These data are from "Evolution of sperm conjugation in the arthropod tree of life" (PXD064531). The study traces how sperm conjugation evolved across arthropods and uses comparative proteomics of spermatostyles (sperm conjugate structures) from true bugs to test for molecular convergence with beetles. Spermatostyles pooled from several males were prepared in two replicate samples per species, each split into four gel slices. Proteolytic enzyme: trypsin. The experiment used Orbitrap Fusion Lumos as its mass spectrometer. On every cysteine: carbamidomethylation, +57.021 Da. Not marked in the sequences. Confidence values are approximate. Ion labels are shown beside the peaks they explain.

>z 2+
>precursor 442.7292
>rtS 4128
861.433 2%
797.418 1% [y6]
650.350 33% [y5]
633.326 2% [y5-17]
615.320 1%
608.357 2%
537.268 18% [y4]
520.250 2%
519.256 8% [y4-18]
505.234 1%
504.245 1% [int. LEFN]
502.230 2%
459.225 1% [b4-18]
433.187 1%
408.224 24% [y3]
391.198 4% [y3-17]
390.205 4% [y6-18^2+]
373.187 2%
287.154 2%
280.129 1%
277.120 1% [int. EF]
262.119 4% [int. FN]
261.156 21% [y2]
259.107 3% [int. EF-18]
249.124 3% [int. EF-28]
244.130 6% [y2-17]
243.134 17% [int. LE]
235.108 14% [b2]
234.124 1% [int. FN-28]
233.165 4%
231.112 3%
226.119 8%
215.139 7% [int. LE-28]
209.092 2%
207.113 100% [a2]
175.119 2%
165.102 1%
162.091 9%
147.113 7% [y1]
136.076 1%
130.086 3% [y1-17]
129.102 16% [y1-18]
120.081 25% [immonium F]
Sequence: SFLEFNK (confidence 99%)
Molecular formula: C42H61N9O12
Calculated monoisotopic mass: 883.4440 Da
Precursor error: -0.1 ppm
Matched intensity: 88%
Bond coverage: 6 of 6